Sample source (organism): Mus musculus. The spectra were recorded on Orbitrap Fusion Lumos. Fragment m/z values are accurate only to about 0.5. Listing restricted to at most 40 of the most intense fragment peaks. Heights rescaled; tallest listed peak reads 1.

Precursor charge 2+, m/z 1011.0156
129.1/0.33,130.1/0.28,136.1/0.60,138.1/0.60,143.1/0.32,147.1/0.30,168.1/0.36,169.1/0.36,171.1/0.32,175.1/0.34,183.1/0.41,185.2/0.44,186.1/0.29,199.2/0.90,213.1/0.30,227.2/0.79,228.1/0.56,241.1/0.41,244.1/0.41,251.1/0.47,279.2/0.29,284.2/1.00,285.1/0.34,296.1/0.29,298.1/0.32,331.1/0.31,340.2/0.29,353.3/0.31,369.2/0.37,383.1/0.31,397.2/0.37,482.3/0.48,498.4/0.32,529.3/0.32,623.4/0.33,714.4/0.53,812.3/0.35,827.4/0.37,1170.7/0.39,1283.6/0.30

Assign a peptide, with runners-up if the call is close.
LLGLNELDDLLGKES[Phospho]PSK
How sure: 0.90
Alternatives: LLGLNELDDLLGKESPS[Phospho]K, 0.10
The doubt is over which residue is modified.

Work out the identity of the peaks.
129.1 -> y1-H2O, 147.1 -> y1, 199.2 -> a2, 227.2 -> b2, 284.2 -> b3, 331.1 -> y3, 397.2 -> b4, 498.4 -> y4, 529.3 -> y5-H3PO4, 623.4 -> b6-NH3, 714.4 -> y7-H3PO4, 812.3 -> y7, 827.4 -> y8-H3PO4, 1170.7 -> y11-H3PO4, 1283.6 -> y12-H3PO4

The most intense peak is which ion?
m/z 284.2 is b3: the first 3 residues (LLG), charge 1+.

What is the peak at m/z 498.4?
The ion y4 accounts for m/z 498.4: the last 4 residues (SPSK), charge 1+.

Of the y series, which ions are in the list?
y1, y3, y4 and y7.